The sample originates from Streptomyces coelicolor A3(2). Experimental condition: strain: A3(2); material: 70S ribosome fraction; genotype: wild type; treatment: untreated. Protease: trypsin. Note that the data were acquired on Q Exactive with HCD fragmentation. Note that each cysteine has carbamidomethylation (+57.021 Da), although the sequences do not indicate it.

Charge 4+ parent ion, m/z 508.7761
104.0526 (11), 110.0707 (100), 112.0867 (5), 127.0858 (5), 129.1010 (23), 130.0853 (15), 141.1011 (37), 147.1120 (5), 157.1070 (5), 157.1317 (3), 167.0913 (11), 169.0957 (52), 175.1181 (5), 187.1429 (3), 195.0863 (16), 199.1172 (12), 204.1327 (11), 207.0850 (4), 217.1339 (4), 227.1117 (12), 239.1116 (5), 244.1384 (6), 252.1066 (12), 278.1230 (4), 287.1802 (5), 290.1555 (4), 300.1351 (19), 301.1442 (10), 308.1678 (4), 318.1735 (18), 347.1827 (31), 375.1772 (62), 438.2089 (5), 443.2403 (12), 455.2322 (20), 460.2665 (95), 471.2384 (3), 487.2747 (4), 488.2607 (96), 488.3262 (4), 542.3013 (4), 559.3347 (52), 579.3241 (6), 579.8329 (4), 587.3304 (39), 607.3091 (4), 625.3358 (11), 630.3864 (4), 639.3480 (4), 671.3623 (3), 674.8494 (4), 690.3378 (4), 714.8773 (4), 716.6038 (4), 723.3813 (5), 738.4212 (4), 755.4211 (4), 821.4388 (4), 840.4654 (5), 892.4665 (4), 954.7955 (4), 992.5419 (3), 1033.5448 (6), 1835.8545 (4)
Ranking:
#1 RSMIVPAMLGHTIAVHNGK (confidence 0.99)
Matched intensity: 85%
Bonds covered: 13 of 18
Protein: Small ribosomal subunit protein uS19 (rpsS, Q9L0D6)
Organism: Streptomyces coelicolor
Neutral mass: 2031.075 Da
Stretches of unproven order: R1-S2, M8-L9, G10-T12, A14-V15
Matched peaks: 104.0526 [immonium M] | 110.0707 [immonium H] | 112.0867 [immonium R-NH3] | 129.1010 [y1-H2O] | 130.0853 [y1-NH3] | 141.1011 [PA-CO internal] | 147.1120 [y1] | 167.0913 [GH-CO internal] | 169.0957 [PA internal] | 195.0863 [GH internal] | 204.1327 [y2] | 227.1117 [b2-NH3] | 239.1116 [HT internal] | 244.1384 [b2] | 252.1066 [HN internal] | 300.1351 [PAM internal] | 301.1442 [y3-NH3] | 308.1678 [LGH internal] | 318.1735 [y3] | 347.1827 [a3] | 375.1772 [b3] | 438.2089 [y4-NH3] | 455.2322 [y4] | 460.2665 [a4] | 471.2384 [b4-NH3] | 488.2607 [b4] | 559.3347 [a5] | 587.3304 [b5] | 625.3358 [y6] | 674.8494 [y13^2] | 723.3813 [y14^2] | 738.4212 [y7] | 755.4211 [b7] | 1033.5448 [y10]